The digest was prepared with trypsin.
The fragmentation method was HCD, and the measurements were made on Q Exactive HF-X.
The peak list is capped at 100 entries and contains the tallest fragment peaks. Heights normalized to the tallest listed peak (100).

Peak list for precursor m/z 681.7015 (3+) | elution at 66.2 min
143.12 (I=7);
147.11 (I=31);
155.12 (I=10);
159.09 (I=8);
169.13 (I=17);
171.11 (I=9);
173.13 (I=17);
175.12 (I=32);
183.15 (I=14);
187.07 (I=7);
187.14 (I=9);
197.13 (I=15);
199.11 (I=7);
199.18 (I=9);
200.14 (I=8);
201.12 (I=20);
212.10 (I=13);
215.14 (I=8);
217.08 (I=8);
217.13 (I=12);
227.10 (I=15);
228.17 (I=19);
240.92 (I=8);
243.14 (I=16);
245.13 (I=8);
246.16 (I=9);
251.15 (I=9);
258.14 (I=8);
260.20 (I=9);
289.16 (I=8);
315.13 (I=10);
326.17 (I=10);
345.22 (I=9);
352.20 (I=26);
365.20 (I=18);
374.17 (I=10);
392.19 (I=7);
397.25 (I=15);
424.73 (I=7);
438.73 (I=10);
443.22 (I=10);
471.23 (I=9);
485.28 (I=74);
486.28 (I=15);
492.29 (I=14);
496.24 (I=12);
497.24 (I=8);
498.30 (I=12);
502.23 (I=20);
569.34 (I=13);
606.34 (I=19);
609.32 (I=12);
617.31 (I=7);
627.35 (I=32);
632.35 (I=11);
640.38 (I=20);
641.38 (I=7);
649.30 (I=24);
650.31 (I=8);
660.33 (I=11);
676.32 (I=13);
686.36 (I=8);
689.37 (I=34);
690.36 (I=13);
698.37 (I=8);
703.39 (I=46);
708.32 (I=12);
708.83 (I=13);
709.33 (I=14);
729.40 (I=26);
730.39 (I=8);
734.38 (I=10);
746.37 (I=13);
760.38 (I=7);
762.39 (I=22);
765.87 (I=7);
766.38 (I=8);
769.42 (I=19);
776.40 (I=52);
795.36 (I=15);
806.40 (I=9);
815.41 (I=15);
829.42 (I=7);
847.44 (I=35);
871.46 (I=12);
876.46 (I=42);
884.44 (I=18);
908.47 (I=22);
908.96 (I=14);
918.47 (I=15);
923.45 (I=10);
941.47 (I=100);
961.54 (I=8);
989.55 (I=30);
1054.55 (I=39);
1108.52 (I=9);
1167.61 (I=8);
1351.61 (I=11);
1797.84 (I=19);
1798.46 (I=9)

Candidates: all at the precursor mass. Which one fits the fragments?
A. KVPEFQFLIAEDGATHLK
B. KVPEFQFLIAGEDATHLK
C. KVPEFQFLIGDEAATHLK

Option C, KVPEFQFLIGDEAATHLK.

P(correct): 0.99
Annotation:
m/z 941.47: y9
m/z 876.46: b7
m/z 1054.55: y10
m/z 147.11: y1
m/z 989.55: b8
m/z 352.20: internal THL
m/z 729.40: b6
m/z 649.30: internal PEFQF
m/z 762.39: internal PEFQFL
m/z 908.47: y16 2+
m/z 640.38: y6
m/z 502.23: internal PEFQ
m/z 769.42: y7
m/z 228.17: b2
m/z 884.44: y8
m/z 365.20: b6 2+
m/z 815.41: b15-NH3 2+
m/z 397.25: y3
m/z 486.28: b8-H2O 2+
m/z 569.34: y5
m/z 498.30: y4
m/z 326.17: internal VPE
m/z 438.73: b7 2+
m/z 374.17: internal PEF
m/z 923.45: y9-H2O
m/z 471.23: y9 2+
m/z 260.20: y2
m/z 1167.61: y11